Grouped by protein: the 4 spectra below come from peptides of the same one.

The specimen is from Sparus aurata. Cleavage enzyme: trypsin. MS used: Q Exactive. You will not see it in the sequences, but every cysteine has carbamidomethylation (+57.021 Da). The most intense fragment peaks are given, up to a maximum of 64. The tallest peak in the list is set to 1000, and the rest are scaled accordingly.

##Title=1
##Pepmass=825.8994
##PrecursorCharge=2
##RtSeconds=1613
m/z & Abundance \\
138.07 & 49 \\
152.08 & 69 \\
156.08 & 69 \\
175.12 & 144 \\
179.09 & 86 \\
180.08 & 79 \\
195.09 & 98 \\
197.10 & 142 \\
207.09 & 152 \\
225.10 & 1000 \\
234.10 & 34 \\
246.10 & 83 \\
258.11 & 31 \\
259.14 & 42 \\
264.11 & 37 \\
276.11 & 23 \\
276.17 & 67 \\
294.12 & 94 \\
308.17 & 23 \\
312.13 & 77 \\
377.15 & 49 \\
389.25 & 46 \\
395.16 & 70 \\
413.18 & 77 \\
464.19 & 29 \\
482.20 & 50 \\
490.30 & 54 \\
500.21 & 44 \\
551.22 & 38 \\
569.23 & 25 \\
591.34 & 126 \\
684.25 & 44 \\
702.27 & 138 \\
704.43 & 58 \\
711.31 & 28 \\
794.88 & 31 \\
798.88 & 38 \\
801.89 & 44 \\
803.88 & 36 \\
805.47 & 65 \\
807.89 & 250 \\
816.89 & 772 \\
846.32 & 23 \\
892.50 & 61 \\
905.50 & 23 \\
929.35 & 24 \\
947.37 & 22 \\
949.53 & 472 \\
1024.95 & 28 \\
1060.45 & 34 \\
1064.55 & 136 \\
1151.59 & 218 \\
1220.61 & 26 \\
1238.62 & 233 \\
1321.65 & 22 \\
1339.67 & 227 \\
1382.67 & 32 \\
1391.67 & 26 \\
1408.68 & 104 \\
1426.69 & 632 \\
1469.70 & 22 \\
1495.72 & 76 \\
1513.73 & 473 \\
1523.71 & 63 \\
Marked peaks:
m/z 175.12: y1 +R
m/z 276.17: y2 +T
m/z 389.25: y3 +I
m/z 490.30: y4 +T
m/z 591.34: y5 +T
m/z 704.43: y6 +I
m/z 805.47: y7 +T
m/z 892.50: y8 +S
m/z 949.53: y9 +G
m/z 1064.55: y10 +D
m/z 1151.59: y11 +S
m/z 1238.62: y12 +S
m/z 1339.67: y13 +T
m/z 1426.69: y14 +S
m/z 1513.73: y15 +S
m/z 225.10: b2 +HS
m/z 312.13: b3 +S
m/z 413.18: b4 +T
m/z 500.21: b5 +S
m/z 702.27: b7 +SD
m/z 846.32: b9 +GS
m/z 947.37: b10 +T
m/z 1060.45: b11 +I
m/z 259.14: y2-17
m/z 1220.61: y12-18
m/z 1321.65: y13-18
m/z 1408.68: y14-18
m/z 1495.72: y15-18
m/z 207.09: b2-18
m/z 294.12: b3-18
m/z 395.16: b4-18
m/z 482.20: b5-18
m/z 569.23: b6-18
m/z 684.25: b7-18
m/z 929.35: b10-18
m/z 197.10: a2
m/z 816.89: prec-18^2
Proposed peptide: HSSTSSDGSTITTITR (prob. 99%)

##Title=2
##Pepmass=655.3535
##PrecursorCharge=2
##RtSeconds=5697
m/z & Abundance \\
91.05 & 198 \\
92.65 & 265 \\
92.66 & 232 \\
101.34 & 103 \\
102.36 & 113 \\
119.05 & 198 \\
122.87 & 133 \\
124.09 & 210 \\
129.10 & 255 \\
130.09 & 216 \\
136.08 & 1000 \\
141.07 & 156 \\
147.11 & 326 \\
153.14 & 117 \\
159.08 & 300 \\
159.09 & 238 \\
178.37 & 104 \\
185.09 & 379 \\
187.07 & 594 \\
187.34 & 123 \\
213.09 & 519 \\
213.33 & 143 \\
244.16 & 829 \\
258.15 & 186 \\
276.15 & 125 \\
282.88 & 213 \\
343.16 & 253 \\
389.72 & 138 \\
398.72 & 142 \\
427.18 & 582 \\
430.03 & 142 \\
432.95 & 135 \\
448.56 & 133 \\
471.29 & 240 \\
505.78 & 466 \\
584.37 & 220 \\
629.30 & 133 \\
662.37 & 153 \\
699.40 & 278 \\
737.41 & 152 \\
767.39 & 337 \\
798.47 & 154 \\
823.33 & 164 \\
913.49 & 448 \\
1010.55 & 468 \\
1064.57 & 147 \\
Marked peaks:
m/z 147.11: y1 +K
m/z 244.16: y2 +P
m/z 471.29: y4 +NL
m/z 584.37: y5 +I
m/z 699.40: y6 +D
m/z 798.47: y7 +V
m/z 913.49: y8 +D
m/z 1010.55: y9 +P
m/z 505.78: y9^2
m/z 187.07: b2 +GE
m/z 129.10: y1-18
m/z 130.09: y1-17
m/z 159.08: a2
m/z 343.16: DIN internal
m/z 427.18: PDVD internal
Proposed peptide: GEIPDVDINLPK (prob. 99%)

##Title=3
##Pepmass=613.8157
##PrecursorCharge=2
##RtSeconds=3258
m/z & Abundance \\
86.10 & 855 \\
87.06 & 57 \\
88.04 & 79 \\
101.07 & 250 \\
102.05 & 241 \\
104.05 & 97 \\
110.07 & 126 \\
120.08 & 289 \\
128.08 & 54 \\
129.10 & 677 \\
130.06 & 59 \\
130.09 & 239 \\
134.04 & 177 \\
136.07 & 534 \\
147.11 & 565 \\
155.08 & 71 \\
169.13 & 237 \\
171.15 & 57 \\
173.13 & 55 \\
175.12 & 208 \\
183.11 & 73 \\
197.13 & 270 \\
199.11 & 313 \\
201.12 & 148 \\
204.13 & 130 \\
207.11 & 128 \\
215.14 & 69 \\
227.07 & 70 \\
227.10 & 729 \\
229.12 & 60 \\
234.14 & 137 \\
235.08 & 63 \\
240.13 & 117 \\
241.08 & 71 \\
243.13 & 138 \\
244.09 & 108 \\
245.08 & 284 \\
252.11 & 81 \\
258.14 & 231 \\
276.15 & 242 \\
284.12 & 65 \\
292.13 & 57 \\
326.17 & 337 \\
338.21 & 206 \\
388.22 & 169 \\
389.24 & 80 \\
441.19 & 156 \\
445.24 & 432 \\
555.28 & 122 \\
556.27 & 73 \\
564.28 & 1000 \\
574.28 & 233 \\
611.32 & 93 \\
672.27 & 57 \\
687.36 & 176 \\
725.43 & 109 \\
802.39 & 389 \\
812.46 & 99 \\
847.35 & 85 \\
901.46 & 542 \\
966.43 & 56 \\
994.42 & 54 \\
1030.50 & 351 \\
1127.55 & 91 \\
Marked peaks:
m/z 147.11: y1 +K
m/z 204.13: y2 +G
m/z 388.22: y4 +PS
m/z 445.24: y5 +G
m/z 574.28: y6 +E
m/z 687.36: y7 +I
m/z 802.39: y8 +D
m/z 901.46: y9 +V
m/z 1030.50: y10 +E
m/z 1127.55: y11 +P
m/z 564.28: y11^2
m/z 197.13: b2 +VP
m/z 326.17: b3 +E
m/z 129.10: y1-18
m/z 130.09: y1-17
m/z 556.27: y6-18
m/z 555.28: y11-18^2
m/z 169.13: a2
m/z 155.08: GP internal
m/z 199.11: PE-28 internal
m/z 201.12: EV-28 internal
m/z 215.14: IE-28 internal
m/z 227.10: PE internal
m/z 229.12: EV internal
m/z 243.13: IE internal
m/z 284.12: EGP internal
m/z 441.19: PEVD internal
m/z 86.10: immonium L/I
m/z 88.04: immonium D
m/z 102.05: immonium E
Proposed peptide: VPEVDIEGPSGK (prob. 99%)

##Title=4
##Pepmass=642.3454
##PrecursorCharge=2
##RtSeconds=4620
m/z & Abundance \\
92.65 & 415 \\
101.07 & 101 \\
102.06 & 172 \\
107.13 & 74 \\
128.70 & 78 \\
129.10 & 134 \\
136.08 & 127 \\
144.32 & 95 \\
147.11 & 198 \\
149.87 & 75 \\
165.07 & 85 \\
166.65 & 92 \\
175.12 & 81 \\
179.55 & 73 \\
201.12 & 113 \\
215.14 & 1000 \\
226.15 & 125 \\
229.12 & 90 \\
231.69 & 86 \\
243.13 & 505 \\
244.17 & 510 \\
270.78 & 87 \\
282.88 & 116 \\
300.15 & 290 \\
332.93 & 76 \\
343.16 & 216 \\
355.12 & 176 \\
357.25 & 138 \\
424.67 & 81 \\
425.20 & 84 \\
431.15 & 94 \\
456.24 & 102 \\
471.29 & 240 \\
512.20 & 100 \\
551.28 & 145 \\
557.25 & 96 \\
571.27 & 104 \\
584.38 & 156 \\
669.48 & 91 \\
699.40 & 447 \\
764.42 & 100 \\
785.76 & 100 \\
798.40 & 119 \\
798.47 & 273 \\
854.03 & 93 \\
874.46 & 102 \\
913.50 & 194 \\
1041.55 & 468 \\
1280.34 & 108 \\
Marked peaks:
m/z 147.11: y1 +K
m/z 244.17: y2 +P
m/z 357.25: y3 +L
m/z 471.29: y4 +N
m/z 584.38: y5 +I
m/z 699.40: y6 +D
m/z 798.47: y7 +V
m/z 913.50: y8 +D
m/z 1041.55: y10 +GA
m/z 243.13: b2 +LE
m/z 300.15: b3 +G
m/z 129.10: y1-18
m/z 226.15: y2-18
m/z 215.14: a2
m/z 201.12: DI-28 internal
m/z 229.12: DI internal
m/z 343.16: DIN internal
m/z 456.24: DINL internal
m/z 102.06: immonium E
Proposed peptide: LEGADVDINLPK (prob. 99%)

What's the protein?
AHNAK nucleoprotein (AHNAK, A0A671VWS5).